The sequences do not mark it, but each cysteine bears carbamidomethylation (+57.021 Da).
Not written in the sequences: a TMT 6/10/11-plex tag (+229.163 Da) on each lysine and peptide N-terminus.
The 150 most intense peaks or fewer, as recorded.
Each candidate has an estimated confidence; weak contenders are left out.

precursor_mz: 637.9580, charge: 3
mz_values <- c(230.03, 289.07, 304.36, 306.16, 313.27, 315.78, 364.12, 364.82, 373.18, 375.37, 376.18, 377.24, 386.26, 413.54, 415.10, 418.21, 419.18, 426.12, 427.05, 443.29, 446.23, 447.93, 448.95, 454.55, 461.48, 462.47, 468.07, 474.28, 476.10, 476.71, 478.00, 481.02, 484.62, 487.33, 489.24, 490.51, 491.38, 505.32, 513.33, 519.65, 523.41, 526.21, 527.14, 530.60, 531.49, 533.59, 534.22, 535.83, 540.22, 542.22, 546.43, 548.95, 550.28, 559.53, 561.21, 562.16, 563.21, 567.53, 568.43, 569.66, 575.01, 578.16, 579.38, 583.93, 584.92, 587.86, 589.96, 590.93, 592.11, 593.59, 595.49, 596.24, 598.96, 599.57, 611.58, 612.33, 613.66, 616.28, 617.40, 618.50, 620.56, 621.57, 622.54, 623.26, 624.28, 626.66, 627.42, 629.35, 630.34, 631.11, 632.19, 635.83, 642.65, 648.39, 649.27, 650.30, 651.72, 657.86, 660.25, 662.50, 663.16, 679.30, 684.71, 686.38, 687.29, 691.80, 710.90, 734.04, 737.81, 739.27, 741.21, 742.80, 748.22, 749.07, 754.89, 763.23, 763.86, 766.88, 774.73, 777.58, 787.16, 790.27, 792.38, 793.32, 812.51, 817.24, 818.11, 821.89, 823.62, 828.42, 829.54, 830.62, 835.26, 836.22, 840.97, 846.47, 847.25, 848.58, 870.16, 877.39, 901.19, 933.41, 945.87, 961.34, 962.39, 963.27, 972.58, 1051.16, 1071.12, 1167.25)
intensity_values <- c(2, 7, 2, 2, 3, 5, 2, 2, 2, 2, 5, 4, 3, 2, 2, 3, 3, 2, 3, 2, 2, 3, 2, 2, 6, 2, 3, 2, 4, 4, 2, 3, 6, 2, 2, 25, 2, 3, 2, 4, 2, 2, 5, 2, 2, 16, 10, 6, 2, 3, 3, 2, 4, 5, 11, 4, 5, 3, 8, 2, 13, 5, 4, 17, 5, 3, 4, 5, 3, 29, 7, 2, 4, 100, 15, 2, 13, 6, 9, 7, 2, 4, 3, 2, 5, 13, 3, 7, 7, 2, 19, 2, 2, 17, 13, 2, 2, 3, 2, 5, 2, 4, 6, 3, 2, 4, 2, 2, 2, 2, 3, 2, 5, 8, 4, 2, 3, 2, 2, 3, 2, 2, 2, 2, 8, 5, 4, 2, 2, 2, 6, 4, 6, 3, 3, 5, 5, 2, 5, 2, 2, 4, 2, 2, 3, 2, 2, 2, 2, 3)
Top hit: FALSPPHSS(+79.97)TCENR (leaning); or FALSPPHS(+79.97)STCENR (doubtful)
The fragments leave the site open.
Precursor neutral mass: 1910.852 Da
Interpreted peaks for the leading candidate:
y2 289.07
y4 578.16
y5 679.30
b3 561.21
b4 648.39
b7++ 490.51
b8++ 533.59
b9++ 617.40
b12++ 812.51
y7-H3PO4 835.26
b9-H3PO4++ 568.43
y10-H3PO4++ or y9++ 583.93
p-H2O+++ 632.19
b3 13C 562.16
y7-H3PO4 13C 836.22

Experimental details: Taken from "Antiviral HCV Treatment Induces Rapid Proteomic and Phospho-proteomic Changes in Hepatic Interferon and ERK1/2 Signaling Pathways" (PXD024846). The sample derives from Homo sapiens. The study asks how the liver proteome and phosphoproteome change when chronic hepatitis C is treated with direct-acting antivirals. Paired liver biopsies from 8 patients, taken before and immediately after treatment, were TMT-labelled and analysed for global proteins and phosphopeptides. Source instrument: Orbitrap Fusion. The fragment scans are low resolution (about ±0.5 m/z).